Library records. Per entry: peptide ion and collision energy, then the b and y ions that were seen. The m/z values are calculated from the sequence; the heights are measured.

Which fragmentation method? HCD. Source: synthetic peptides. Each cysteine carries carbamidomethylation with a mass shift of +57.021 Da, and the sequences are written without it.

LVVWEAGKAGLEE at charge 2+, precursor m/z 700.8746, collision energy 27
148.060 13 y1
213.160 100 b2
277.103 7 y2
312.228 36 b3
447.209 1 y4
498.307 17 b4
518.246 4 y5
545.264 14 y10++
594.798 8 y11++
627.350 21 b5
644.333 1 y12++
646.341 6 y6
698.387 4 b6
703.362 37 y7
774.399 56 y8
903.442 58 y9
954.541 3 b9
1089.521 55 y10
1188.589 26 y11
1253.689 2 b12
1287.658 2 y12

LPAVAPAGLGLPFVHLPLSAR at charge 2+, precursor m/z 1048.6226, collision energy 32
175.119 5 y1
211.144 20 b2
246.156 3 y2
282.181 48 b3
333.188 3 y3
381.250 36 b4
446.272 2 y4
452.287 43 b5
543.325 60 y5
549.340 3 b6
568.832 9 y10++
620.377 5 b7
625.374 1 y11++
653.885 3 y12++
656.409 16 y6
677.398 8 b8
710.427 1 y13++
738.938 5 y14++
774.456 1 y15++
790.482 6 b9
793.468 23 y7
822.983 41 y16++
847.504 8 b10
858.501 17 y17++
892.536 8 y8
908.036 3 y18++
943.554 1 y19++
960.588 8 b11
992.081 7 y20++
1039.605 5 y9
1136.657 93 y10
1249.742 8 y11
1306.763 36 y12
1419.847 7 y13
1440.836 5 b15
1476.869 15 y14
1547.906 8 y15
1553.920 6 b16
1644.958 100 y16
1715.995 21 y17
1815.064 3 y18
1886.101 3 y19

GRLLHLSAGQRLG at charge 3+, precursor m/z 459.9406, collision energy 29
214.130 2 b2
289.182 88 b5++
301.174 1 y6++
327.214 2 b3
344.690 2 y7++
345.224 2 y3
345.724 33 b6++
389.240 34 b7++
401.233 6 y8++
424.759 7 b8++
440.298 19 b4
453.269 3 b9++
469.762 4 y9++
473.283 4 y4
517.299 2 b10++
526.304 1 y10++
530.305 31 y5
577.357 78 b5
601.342 41 y6
688.374 100 y7
801.458 17 y8

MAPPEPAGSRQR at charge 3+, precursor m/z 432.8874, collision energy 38
175.119 10 y1
203.085 6 b2
303.178 3 y2
337.688 2 y6++
386.215 100 y7++
450.736 14 y8++
499.262 77 y9++
546.311 4 y4
547.789 17 y10++
583.307 2 y11++
603.332 2 y5
674.369 3 y6
771.422 18 y7
900.465 2 y8
997.517 3 y9

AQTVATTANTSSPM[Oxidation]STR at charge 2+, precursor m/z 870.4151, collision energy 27
175.119 7 y1
200.103 34 b2
276.167 4 y2
301.151 47 b3
363.199 6 y3
400.219 17 b4
471.256 18 b5
572.304 11 b6
607.287 53 y5
635.291 3 y12++
670.809 4 y13++
673.352 7 b7
694.319 36 y6
720.343 7 y14++
744.389 9 b8
770.867 7 y15++
781.351 39 y7
858.432 4 b9
882.399 38 y8
959.479 8 b10
996.441 81 y9
1046.511 1 b11
1067.479 75 y10
1133.543 3 b12
1168.526 73 y11
1269.574 92 y12
1340.611 100 y13
1439.679 18 y14
1540.727 19 y15